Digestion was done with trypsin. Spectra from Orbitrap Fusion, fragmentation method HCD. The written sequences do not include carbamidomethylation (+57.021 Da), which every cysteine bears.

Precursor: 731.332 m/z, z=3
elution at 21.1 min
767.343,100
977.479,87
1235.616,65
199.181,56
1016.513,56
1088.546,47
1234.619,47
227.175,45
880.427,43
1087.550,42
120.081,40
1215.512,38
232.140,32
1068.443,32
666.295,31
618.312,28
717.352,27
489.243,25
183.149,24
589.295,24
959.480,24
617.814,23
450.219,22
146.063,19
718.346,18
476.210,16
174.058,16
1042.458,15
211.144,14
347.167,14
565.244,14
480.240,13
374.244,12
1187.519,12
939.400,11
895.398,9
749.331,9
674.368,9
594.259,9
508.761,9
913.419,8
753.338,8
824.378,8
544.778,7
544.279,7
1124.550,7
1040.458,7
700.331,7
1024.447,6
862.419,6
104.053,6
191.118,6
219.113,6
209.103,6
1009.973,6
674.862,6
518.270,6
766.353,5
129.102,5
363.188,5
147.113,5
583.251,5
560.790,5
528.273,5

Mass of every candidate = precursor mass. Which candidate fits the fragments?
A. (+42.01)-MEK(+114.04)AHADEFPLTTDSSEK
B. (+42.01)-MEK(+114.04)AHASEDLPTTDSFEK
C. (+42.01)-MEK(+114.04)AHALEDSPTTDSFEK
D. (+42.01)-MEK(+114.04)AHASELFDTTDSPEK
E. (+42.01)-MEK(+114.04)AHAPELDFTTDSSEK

Result: A, (+42.01)-MEK(+114.04)AHADEFPLTTDSSEK. Tally of matched b and y ions: 17 for A, 6 for B, 5 for C, 6 for D and 10 for E.

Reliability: 99%
Fragment ions: 104.053 is imm M; 120.081 is imm F; 129.102 is y_1-H2O; 146.063 is a_1; 147.113 is y_1; 174.058 is b_1; 183.149 is PL-CO internal; 209.103 is AH internal; 211.144 is PL internal; 363.188 is y_3; 450.219 is y_4; 480.240 is y_9-H2O^2; 489.243 is y_9^2; 565.244 is y_5; 666.295 is y_6; 749.331 is y_7-H2O; 753.338 is b_5; 767.343 is y_7; 824.378 is b_6; 862.419 is y_8-H2O; 880.427 is y_8; 939.400 is b_7; 977.479 is y_9; 1009.973 is y_17^2; 1068.443 is b_8; 1124.550 is y_10; 1187.519 is a_9; 1215.512 is b_9